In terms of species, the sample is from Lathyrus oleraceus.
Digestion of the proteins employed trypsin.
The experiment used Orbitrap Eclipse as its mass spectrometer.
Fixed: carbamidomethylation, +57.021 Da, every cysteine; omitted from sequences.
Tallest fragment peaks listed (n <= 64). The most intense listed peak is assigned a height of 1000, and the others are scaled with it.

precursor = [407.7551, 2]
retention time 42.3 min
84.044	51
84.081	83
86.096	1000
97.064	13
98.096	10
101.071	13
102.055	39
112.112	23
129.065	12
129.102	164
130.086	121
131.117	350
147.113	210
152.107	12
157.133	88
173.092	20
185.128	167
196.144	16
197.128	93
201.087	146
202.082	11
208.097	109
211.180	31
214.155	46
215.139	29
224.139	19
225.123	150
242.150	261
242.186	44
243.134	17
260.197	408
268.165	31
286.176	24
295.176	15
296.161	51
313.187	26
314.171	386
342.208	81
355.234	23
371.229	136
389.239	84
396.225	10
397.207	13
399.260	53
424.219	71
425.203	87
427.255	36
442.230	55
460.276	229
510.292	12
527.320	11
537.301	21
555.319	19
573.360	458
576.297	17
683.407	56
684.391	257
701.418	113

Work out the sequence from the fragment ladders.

Neutral precursor mass: 813.496 Da, from m/z 407.7551 at charge 2+.

y series (read from the C-terminus; start 19.018, water plus a proton):
y1 147.113: +128.095 = K
y2 260.197: +113.084 = L/I
y3 389.239: +129.042 = E
y4 460.276: +71.037 = A
y5 573.360: +113.084 = L/I
y6 701.418: +128.058 = Q
Whole peptide (MH+) minus the last y ion: 113.08 = L/I

b series, read from the N-terminus, beginning at a proton (1.007):
b2 242.150: +241.143 = a gap, perhaps L/I + Q
b3 355.234: +113.084 = L/I
b5 555.319: +200.085 = a gap, perhaps A + E
Interval from the last b ion to the full peptide (MH+ less H2O): 241.17 = a gap, perhaps K + L/I

LQLAEIK, calculated mass 813.496 Da, is the peptide that was matched. The masses do not tell L from I, so that choice is not read from the ladders.

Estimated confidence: 0.99
Peak labels:
y_1: 147.11
y_2: 260.20
y_3: 389.24
y_4: 460.28
y_5: 573.36
y_6: 701.42
b_2: 242.15
b_3: 355.23
b_5: 555.32
y_1-H2O: 129.10
y_1-NH3: 130.09
y_2-H2O: 242.19
y_3-H2O: 371.23
y_6-H2O: 683.41
y_6-NH3: 684.39
y_6-H2O++: 342.21
b_2-H2O: 224.14
b_2-NH3: 225.12
b_5-H2O: 537.30
a_2: 214.16
a_5: 527.32
internal LA-CO: 157.13
internal AE-CO: 173.09
internal LA: 185.13
internal AE: 201.09
internal EI-CO: 215.14
internal EI: 243.13
internal LAE-H2O: 296.16
internal QLA: 313.19
internal LAE: 314.17
internal LAEI: 427.26
internal QLAE: 442.23
immonium E-H2O: 84.04
immonium K-NH3: 84.08
immonium L/I: 86.10
immonium Q: 101.07
immonium E: 102.06